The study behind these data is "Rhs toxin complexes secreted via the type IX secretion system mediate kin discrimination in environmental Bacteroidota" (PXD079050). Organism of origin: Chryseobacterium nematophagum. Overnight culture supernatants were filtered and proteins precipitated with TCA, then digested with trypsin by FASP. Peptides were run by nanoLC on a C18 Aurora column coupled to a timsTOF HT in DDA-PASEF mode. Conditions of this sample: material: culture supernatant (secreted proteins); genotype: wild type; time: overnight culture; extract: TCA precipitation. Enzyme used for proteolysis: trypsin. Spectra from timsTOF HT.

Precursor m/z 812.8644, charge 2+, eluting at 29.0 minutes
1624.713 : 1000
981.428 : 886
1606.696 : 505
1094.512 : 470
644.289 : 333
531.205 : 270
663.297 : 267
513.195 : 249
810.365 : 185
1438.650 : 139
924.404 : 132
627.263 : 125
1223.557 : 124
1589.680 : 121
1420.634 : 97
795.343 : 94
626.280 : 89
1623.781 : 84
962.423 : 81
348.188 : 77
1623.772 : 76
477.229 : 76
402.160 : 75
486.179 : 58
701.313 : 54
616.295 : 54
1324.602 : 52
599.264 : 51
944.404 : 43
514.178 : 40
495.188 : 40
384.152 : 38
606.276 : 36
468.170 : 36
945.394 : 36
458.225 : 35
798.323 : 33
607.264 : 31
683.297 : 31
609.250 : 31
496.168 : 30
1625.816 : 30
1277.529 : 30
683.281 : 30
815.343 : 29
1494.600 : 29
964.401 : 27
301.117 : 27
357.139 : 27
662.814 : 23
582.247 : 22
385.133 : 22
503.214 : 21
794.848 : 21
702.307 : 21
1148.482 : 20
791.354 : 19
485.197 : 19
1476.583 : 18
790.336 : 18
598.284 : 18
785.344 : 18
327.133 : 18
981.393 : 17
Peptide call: GENTEIGNFGEEGSGK (99%)
Mods: none | Elemental formula: C66H101N19O29 | Monoisotopic mass: 1623.7013 Da | Error: +8.0 ppm | Intensity explained: 78% | Bonds covered: 11 of 15 | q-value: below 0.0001
Explained peaks:
1624.713 : 1000 p
981.428 : 886 y10
1606.696 : 505 unassigned
1094.512 : 470 y11
644.289 : 333 b6
531.205 : 270 b5
663.297 : 267 y7
513.195 : 249 b5-H2O
810.365 : 185 y8
1438.650 : 139 y14
924.404 : 132 y9
627.263 : 125 b6-NH3
1223.557 : 124 y12
1589.680 : 121 unassigned
1420.634 : 97 y14-H2O
795.343 : 94 unassigned
626.280 : 89 b6-H2O
1623.781 : 84 unassigned
962.423 : 81 b9
348.188 : 77 y4
1623.772 : 76 unassigned
477.229 : 76 y5
402.160 : 75 b4
486.179 : 58 unassigned
701.313 : 54 b7
616.295 : 54 a6
1324.602 : 52 y13
599.264 : 51 unassigned
944.404 : 43 b9-H2O
514.178 : 40 b5-NH3
495.188 : 40 unassigned
384.152 : 38 b4-H2O
606.276 : 36 y6
468.170 : 36 unassigned
945.394 : 36 b9-NH3
458.225 : 35 internal NTEI
798.323 : 33 b8-NH3
607.264 : 31 unassigned
683.297 : 31 b7-H2O
609.250 : 31 unassigned
496.168 : 30 unassigned
1625.816 : 30 unassigned
1277.529 : 30 b12
683.281 : 30 unassigned
815.343 : 29 b8
1494.600 : 29 unassigned
964.401 : 27 y10-NH3
301.117 : 27 b3
357.139 : 27 unassigned
662.814 : 23 y13^2
582.247 : 22 unassigned
385.133 : 22 b4-NH3
503.214 : 21 a5
794.848 : 21 unassigned
702.307 : 21 unassigned
1148.482 : 20 b11
791.354 : 19 unassigned
485.197 : 19 unassigned
1476.583 : 18 unassigned
790.336 : 18 unassigned
598.284 : 18 unassigned
785.344 : 18 unassigned
327.133 : 18 unassigned
981.393 : 17 unassigned